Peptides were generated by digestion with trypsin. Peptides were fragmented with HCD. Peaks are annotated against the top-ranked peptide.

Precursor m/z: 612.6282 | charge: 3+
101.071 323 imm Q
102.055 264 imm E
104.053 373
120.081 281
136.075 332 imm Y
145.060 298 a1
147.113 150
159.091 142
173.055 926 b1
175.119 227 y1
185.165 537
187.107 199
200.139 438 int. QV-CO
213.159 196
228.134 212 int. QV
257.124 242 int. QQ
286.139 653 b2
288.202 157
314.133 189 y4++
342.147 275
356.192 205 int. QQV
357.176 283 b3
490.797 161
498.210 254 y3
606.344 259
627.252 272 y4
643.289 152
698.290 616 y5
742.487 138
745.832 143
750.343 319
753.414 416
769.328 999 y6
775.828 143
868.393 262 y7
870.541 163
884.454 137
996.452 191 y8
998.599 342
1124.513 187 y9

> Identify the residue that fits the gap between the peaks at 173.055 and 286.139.
The gap equals 113.084 and corresponds to leucine or isoleucine (L/I), which has a residue mass of 113.084.

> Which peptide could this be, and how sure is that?
1. [+43.0058]-ELAQQVQQVAAEYC[+57.0215]R | 99%

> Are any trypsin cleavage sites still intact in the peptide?
None present.

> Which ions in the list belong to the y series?
y1, y3, y4, y5, y6, y7, y8 and y9.

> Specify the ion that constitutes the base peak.
Ion y6 is the peak at m/z 769.328: the last 6 residues (AAEYCR), charge 1+.

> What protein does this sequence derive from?
Probable ATP-dependent RNA helicase DDX5 (DDX5, P17844), residues 178 to 192.